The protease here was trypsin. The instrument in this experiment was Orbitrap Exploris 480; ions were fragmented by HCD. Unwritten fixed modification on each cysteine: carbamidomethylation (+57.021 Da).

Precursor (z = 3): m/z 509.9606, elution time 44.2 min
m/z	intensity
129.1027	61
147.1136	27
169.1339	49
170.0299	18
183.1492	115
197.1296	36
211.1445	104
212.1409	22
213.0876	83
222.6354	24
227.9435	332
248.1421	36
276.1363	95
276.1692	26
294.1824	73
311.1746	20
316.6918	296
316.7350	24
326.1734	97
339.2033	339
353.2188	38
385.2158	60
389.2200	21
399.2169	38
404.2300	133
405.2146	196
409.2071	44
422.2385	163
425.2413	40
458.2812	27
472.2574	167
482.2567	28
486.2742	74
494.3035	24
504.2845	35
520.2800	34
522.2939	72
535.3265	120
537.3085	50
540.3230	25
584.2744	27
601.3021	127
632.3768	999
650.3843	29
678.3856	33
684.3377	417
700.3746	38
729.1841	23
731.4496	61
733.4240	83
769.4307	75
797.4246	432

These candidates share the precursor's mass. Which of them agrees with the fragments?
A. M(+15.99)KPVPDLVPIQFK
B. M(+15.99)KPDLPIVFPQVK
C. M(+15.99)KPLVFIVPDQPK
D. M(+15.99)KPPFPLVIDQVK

A

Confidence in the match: confident
Marked peaks:
mz,ion
147.1136,y1
294.1824,y2
422.2385,y3
535.3265,y4
632.3768,y5
316.6918,y5(2+)
731.4496,y6
276.1363,b2
472.2574,b4
684.3377,b6
797.4246,b7
399.2169,b7(2+)
129.1027,y1-H2O
276.1692,y2-H2O
404.2300,y3-H2O
405.2146,y3-NH3
212.1409,b2-CH4SO
733.4240,b7-CH4SO
248.1421,a2
769.4307,a7
504.2845,precursor-NH3(3+)
169.1339,int(PV-CO)
183.1492,int(PI-CO)
197.1296,int(PV)
211.1445,int(PI)
213.0876,int(PD)
326.1734,int(PDL)
339.2033,int(PIQ)
389.2200,int(IQF)
409.2071,int(PVPD)
425.2413,int(VPDL)
486.2742,int(PIQF)
522.2939,int(PVPDL)